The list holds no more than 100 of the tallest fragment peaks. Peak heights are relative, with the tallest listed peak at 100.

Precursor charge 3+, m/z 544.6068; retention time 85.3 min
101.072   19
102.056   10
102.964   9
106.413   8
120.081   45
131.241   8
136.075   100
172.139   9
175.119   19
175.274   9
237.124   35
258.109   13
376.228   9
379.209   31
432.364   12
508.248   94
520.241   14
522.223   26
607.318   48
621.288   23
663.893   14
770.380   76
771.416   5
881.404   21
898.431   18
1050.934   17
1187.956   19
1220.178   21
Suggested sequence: TYQEVIQYVEGFR, very strong
Mods: none; Molecular formula: C75H110N18O23; Calculated mass: 1630.7991 Da; Precursor error: -0.3 ppm; Intensity explained: 81%; Cleavages seen: 8 of 12; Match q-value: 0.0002; Source protein: Dynein heavy chain at 62B (Dhc62B, Q7KVA7); Location: 402-414; Species: Drosophila melanogaster; Stretches of unproven order: T1-E4, G11-F12
Peak assignments: 136.08 imm(Y), 508.25 y4+, 770.38 y6+, 607.32 y5+, 120.08 imm(F), 237.12 a2+, 379.21 y3+, 522.22 b4+, 621.29 b5+, 881.40 y7-NH3+, 101.07 imm(Q), 175.12 y1+, 898.43 y7+, 520.24 YQEV internal, 258.11 QE internal, 102.06 imm(E)

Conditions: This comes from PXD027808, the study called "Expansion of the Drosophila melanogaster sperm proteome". Organism(s): Drosophila melanogaster. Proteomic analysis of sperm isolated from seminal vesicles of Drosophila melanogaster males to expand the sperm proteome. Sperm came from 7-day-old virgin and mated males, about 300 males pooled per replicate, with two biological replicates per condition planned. The proteins underwent trypsin digestion. Mass spectrometer used: Q Exactive.